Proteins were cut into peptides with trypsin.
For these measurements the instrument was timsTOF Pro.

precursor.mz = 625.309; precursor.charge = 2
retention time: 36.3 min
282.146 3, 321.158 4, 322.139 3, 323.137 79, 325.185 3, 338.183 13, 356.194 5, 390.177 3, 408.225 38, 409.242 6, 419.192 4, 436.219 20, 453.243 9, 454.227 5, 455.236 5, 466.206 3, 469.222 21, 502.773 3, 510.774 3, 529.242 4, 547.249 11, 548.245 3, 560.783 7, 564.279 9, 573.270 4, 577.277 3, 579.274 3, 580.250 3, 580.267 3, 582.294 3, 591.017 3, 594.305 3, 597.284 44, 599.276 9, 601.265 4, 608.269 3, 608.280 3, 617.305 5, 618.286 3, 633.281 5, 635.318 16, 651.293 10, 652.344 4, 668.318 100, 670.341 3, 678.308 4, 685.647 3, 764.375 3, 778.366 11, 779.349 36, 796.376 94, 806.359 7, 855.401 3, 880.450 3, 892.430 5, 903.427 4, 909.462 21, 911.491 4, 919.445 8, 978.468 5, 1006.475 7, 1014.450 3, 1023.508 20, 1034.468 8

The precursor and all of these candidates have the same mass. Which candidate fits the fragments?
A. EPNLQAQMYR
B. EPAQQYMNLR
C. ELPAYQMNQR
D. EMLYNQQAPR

A - EPNLQAQMYR.

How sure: 99%
Labelled peaks: 321.158 (y2-NH3) | 323.137 (b3-H2O) | 325.185 (internal PNL) | 338.183 (y2) | 356.194 (internal NLQ) | 390.177 (y6-NH3 2+) | 436.219 (b4-H2O) | 453.243 (internal PNLQ) | 454.227 (b4) | 455.236 (y7 2+) | 469.222 (y3) | 560.783 (y9 2+) | 564.279 (b5-H2O) | 579.274 (y4-H2O) | 580.250 (y4-NH3) | 582.294 (b5) | 597.284 (y4) | 635.318 (b6-H2O) | 651.293 (y5-NH3) | 652.344 (internal PNLQAQ) | 668.318 (y5) | 779.349 (y6-NH3) | 796.376 (y6) | 892.430 (y7-NH3) | 909.462 (y7) | 1006.475 (y8-NH3) | 1023.508 (y8)